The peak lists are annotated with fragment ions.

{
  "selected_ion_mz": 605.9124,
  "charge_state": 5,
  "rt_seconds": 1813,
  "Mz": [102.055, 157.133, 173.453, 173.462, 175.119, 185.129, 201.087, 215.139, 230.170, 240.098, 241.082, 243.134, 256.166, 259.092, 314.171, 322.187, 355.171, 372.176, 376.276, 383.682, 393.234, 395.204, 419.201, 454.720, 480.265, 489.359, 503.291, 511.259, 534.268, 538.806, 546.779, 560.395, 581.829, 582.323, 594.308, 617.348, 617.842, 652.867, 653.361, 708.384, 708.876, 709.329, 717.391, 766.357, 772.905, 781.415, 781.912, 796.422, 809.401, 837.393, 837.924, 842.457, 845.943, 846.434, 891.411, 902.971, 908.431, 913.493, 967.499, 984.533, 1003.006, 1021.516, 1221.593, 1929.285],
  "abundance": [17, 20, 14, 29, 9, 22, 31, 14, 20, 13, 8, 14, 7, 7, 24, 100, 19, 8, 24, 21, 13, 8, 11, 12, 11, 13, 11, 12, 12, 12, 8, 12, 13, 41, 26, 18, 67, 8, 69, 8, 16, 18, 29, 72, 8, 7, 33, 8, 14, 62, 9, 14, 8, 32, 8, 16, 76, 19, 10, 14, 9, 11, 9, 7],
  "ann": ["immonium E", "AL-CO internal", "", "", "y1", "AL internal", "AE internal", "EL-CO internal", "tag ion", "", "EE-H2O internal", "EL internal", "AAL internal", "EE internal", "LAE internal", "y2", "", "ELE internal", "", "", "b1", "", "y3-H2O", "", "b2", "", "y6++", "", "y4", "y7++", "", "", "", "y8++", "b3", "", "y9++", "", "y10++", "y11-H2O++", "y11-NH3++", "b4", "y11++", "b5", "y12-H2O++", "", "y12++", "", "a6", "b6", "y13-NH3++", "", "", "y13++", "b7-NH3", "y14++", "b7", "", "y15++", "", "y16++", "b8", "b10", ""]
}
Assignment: [TMT6plex]-YSNDGAALAELEEQAASANK[TMT6plex]PN[Deamidated]FR
Assignment confidence: 98%
Mods: a TMT 6/10/11-plex tag on the N-terminus, a TMT 6/10/11-plex tag on K20 and deamidation on N22
Calculated monoisotopic mass: 3024.5194 Da
Precursor error: +2.0 ppm
Share of listed intensity explained: 77%
Cleavages seen: 21 of 23
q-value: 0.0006
Protein: A-kinase anchor protein 4 (AKAP4, Q5JQC9)
Residues the ladder does not order: N19-K20, P21-N22

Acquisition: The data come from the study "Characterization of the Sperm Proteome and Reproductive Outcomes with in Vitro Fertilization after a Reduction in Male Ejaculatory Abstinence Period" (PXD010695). Sample source (organism): Homo sapiens. Sample details: material: sperm from semen; clinical group: normal. Enzymatic digestion was performed using trypsin. Recorded with HCD fragmentation (instrument: Orbitrap Fusion).